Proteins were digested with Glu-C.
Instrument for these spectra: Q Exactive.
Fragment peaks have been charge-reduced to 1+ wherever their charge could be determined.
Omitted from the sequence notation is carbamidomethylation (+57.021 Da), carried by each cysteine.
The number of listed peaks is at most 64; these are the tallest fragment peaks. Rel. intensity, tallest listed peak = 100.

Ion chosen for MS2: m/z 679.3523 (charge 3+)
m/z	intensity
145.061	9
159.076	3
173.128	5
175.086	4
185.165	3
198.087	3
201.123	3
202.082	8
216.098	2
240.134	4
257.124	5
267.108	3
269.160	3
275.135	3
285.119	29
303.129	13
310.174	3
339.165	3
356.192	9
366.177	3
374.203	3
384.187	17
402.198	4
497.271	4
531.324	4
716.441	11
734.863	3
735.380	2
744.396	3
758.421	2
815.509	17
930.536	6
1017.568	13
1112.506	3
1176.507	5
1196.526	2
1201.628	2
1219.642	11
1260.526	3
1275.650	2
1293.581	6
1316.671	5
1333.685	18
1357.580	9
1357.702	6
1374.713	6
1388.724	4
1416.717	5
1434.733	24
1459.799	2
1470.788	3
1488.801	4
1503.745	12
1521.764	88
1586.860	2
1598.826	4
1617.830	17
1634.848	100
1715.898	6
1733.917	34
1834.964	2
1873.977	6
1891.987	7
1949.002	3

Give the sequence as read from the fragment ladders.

Precursor neutral mass is 2035.035 Da (m/z 679.3523, charge state 3+).

y fragments, read from the C-terminus, starting with one water and one proton (19.018):
y? 531.324: +512.306 = unidentified residues
y? 716.441: +185.117 = possibly G + K (order not shown)
y? 815.509: +99.068 = V
y? 930.536: +115.027 = D
y? 1017.568: +87.032 = S
y? 1219.642: +202.074 = possibly A + M, or D + S (order not shown)
y? 1333.685: +114.043 = N
y? 1434.733: +101.048 = T
y? 1521.764: +87.031 = S
y? 1634.848: +113.084 = L/I
y? 1733.917: +99.069 = V
y? 1834.964: +101.047 = T
y? 1891.987: +57.023 = G
y? 1949.002: +57.015 = G
Difference between MH+ and the last y ion: 87.04 = S

b ladder (N-terminus first), start = proton (1.007):
b2 145.061: +144.054 = possibly G + S (order not shown)
b3 202.082: +57.021 = G
b4 303.129: +101.047 = T
b5 402.198: +99.069 = V

That gives SGGTVLSTN[gap 202.074]SDV[gap 185.117][gap 512.306]; these steps do not settle the rest. Mass does not tell L from I, so L stands for either.

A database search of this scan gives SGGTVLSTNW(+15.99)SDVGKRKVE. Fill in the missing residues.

202.074 = W(+15.99) (calculated 202.074)
185.117 = GK (calculated 185.116)
512.306 = RKVE (calculated 512.307)
The peptide's calculated mass is 2035.033 Da.

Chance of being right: 90%
What each peak is:
531.32,y4
716.44,y6
815.51,y7
930.54,y8
1017.57,y9
1219.64,y10
1333.69,y11
1434.73,y12
1521.76,y13
1634.85,y14
1733.92,y15
1834.96,y16
1891.99,y17
1949.00,y18
145.06,b2
202.08,b3
303.13,b4
402.20,b5
1201.63,y10-H2O
1416.72,y12-H2O
1503.75,y13-H2O
1617.83,y14-NH3
1715.90,y15-H2O
1873.98,y17-H2O
285.12,b4-H2O
384.19,b5-H2O
497.27,b6-H2O
275.14,a4
374.20,a5
159.08,int(GT)
173.13,int(TV-CO)
198.09,int(TN-H2O)
201.12,int(TV)
216.10,int(TN)